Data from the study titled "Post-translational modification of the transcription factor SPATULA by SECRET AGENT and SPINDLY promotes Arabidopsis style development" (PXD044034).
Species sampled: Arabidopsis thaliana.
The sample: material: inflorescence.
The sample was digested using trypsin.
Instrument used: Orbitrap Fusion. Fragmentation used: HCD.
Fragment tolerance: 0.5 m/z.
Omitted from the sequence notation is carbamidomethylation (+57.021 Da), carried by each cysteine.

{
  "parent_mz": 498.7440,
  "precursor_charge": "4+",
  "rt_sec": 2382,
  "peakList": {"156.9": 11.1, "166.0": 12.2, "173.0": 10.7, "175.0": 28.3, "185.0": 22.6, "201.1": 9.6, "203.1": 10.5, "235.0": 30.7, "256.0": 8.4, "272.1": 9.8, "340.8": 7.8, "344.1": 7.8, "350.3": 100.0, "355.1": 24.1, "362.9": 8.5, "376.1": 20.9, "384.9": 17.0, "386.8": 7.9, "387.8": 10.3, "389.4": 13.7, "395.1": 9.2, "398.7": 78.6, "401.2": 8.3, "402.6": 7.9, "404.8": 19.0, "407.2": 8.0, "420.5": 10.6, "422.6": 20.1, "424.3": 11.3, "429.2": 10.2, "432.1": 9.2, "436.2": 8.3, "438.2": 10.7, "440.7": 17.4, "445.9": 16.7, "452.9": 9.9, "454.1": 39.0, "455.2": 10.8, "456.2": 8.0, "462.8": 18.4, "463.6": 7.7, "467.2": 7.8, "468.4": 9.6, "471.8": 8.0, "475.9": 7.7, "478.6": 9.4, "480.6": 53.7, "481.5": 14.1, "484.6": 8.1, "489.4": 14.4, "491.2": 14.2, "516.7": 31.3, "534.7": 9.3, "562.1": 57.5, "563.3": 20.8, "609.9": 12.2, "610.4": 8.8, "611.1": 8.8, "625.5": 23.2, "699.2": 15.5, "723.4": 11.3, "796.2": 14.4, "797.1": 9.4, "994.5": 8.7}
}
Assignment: TTASLIGVHGSGDPHADNSR
Probability: 0.99
Mods: none; Formula: C81H130N28O31; Calculated monoisotopic mass: 1990.9457 Da; Precursor mass error: +0.6 ppm; Explained intensity: 42%; Peptide ends: one end was not made by the enzyme
Peaks accounted for:
y1	175.0
b2-H2O	185.0
b2	203.1
b3-H2O	256.0
b4-NH3	344.1
y6^2	350.3
y3	376.1
y7^2	398.7
b9^2	440.7
y9^2	484.6
y4	491.2
y5	562.1
y5+i	563.3
y12^2	625.5
y6	699.2
y7	796.2
y7+i	797.1